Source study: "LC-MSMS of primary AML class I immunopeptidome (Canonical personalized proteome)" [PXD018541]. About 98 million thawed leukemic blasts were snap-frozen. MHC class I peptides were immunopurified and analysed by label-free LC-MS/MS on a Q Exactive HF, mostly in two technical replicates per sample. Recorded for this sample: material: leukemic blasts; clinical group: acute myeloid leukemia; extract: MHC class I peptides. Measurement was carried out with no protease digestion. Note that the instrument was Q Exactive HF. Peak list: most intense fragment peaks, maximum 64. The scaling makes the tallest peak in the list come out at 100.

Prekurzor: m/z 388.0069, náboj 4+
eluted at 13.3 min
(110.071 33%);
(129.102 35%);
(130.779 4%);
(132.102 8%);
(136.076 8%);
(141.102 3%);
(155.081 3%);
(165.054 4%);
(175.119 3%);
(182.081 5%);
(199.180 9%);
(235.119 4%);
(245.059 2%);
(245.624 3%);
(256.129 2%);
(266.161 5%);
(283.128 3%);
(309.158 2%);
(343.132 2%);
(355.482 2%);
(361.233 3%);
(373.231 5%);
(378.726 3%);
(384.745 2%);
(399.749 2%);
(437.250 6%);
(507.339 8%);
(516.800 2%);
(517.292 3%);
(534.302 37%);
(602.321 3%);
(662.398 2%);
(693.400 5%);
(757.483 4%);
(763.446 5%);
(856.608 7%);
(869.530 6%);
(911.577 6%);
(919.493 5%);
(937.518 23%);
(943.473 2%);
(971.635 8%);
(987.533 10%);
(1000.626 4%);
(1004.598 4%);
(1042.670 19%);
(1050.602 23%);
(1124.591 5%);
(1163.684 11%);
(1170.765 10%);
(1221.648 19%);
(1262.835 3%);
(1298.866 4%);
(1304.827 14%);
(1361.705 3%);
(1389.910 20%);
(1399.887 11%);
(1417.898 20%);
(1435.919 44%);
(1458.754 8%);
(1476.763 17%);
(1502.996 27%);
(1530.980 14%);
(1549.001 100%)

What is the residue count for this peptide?
A total of 13 residues.

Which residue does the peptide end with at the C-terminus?
L/I = leucine or isoleucine.

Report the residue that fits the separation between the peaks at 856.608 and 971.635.
Between the peaks lies a gap of 115.027, matching aspartate (D), for which the residue mass is 115.027.

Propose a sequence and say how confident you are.
1. HKLKADKARKKLL: 99%

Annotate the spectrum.
110.07  immonium H
132.10  y1
266.16  b2
361.23  b3-H2O
507.34  b4
693.40  b6
856.61  y7
971.64  y8
1042.67  y9
1170.77  y10
1304.83  b11
1389.91  a12
1399.89  b12-H2O
1417.90  b12
1549.00  precursor

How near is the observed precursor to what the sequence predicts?
The calculated m/z equals 388.0070; accordingly, the error equals -0.2 ppm.

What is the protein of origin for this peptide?
Large ribosomal subunit protein eL19 (RPL19, P84098), residues 143 to 155.